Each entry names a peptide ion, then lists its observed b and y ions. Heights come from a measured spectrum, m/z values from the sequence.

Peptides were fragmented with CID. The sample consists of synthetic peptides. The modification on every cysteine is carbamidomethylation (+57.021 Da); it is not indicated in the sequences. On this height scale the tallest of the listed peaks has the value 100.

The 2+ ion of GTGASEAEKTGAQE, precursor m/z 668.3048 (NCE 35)
276.119	9	y2
287.135	10	b4
347.156	4	y3
374.167	1	b5
404.178	7	y4
416.196	3	b9^2+
417.204	4	y8^2+
466.720	15	b10^2+
481.725	4	y9^2+
495.230	9	b11^2+
503.210	18	b6
505.225	61	y5
525.241	5	y10^2+
530.749	9	b12^2+
560.759	11	y11^2+
574.247	20	b7
589.270	12	y12^2+
594.778	82	b13^2+
633.320	62	y6
639.794	3	y13^2+
703.289	29	b8
762.363	78	y7
831.384	43	b9
833.400	100	y8
932.432	28	b10
962.443	26	y9
989.453	12	b11
1049.475	52	y10
1060.491	51	b12
1177.533	6	y12
1188.549	1	b13

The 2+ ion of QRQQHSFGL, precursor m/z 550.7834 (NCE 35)
336.192	13	y3
339.675	20	b5^2+
383.191	40	b6^2+
423.224	13	y4
456.725	53	b7^2+
485.236	100	b8^2+
560.283	13	y5
678.343	60	b5
765.375	27	b6

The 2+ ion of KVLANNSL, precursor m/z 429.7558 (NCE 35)
132.102	15	y1
219.134	15	y2
228.171	14	b2
320.692	3	b6^2+
333.177	19	y3
341.255	81	b3
364.208	94	b7^2+
412.292	100	b4
447.220	23	y4
518.257	49	y5
526.335	20	b5
631.341	21	y6
640.378	22	b6
727.410	75	b7
730.409	1	y7

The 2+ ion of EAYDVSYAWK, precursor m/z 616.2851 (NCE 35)
201.087	1	b2
333.192	8	y2
404.229	11	y3
479.177	2	b4
516.245	16	y8^2+
551.764	2	y9^2+
567.293	18	y4
578.246	6	b5
654.325	100	y5
665.278	1	b6
753.393	20	y6
868.420	17	y7
899.378	2	b8
1031.483	9	y8
1085.457	2	b9

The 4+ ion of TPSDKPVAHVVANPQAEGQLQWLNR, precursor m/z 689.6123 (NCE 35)
289.162	18	y2
294.666	1	y4^2+
358.696	4	y5^2+
401.167	2	b4
402.246	18	y3
415.238	4	y6^2+
467.243	2	b9^2+
471.921	7	b14^3+
507.778	9	y8^2+
514.607	23	b15^3+
516.777	5	b10^2+
529.262	3	b5
538.286	35	b16^3+
566.311	5	b11^2+
572.299	9	y9^2+
581.300	26	b17^3+
588.325	39	y4
600.308	15	b18^3+
601.830	9	b12^2+
607.817	7	y10^2+
626.314	8	b6
642.994	35	b19^3+
654.010	13	y17^3+
658.852	30	b13^2+
671.847	51	y11^2+
677.689	18	y18^3+
680.688	100	b20^3+
707.378	4	b14^2+
710.712	2	y19^3+
716.384	33	y5
720.373	3	y12^2+
723.375	35	b21^3+
725.383	2	b7
743.063	6	y20^3+
771.407	28	b15^2+
785.401	35	b22^3+
785.761	40	y21^3+
796.420	4	b8
806.926	28	b16^2+
823.096	77	b23^3+
824.103	23	y22^3+
829.468	16	y6
853.114	8	y23^3+
861.110	34	b24^3+
862.447	11	y15^2+
871.447	29	b17^2+
885.465	3	y24^3+
899.958	5	b18^2+
933.479	2	b9
957.526	6	y7
963.987	31	b19^2+
980.511	2	y17^2+
1014.548	7	y8
1016.030	2	y18^2+
1020.529	8	b20^2+
1084.558	9	b21^2+
1143.591	4	y9
1177.598	3	b22^2+
1178.138	1	y21^2+
1214.628	3	y10

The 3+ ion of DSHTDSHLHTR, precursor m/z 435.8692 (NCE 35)
175.119	3	y1
203.066	2	b2
207.116	4	y3^2+
263.658	7	y4^2+
276.167	5	y2
322.120	3	b6^2+
332.188	5	y5^2+
340.125	5	b3
375.704	100	y6^2+
390.649	13	b7^2+
413.226	26	y3
441.173	2	b4
447.191	4	b8^2+
483.741	20	y8^2+
515.720	3	b9^2+
526.310	17	y4
552.271	15	y9^2+
556.200	29	b5
780.291	4	b7

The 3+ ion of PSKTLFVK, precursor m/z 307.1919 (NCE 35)
147.113	15	y1
157.097	5	b3^2+
185.092	7	b2
197.128	15	y3^2+
207.621	2	b4^2+
246.181	17	y2
253.670	7	y4^2+
264.163	20	b5^2+
313.187	24	b3
337.697	10	b6^2+
368.242	7	y6^2+
387.231	20	b7^2+
393.250	61	y3
411.758	100	y7^2+
414.235	2	b4
506.334	17	y4
607.381	5	y5

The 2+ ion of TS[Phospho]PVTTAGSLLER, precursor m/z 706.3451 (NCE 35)
269.053	11	b2
304.162	10	y2
337.695	2	y6^2+
417.246	13	y3
423.738	4	y8^2+
465.174	23	b4
474.261	3	y9^2+
523.796	2	y10^2+
530.330	14	y4
566.222	7	b5
572.322	87	y11^2+
617.362	29	y5
655.821	7	y12^2+
667.270	11	b6
674.383	100	y6
738.307	3	b7
745.420	47	y7
795.328	1	b8
846.468	54	y8
882.360	3	b9
947.516	77	y9
995.445	1	b10
1046.584	5	y10
1108.529	2	b11
1143.637	31	y11
1237.571	6	b12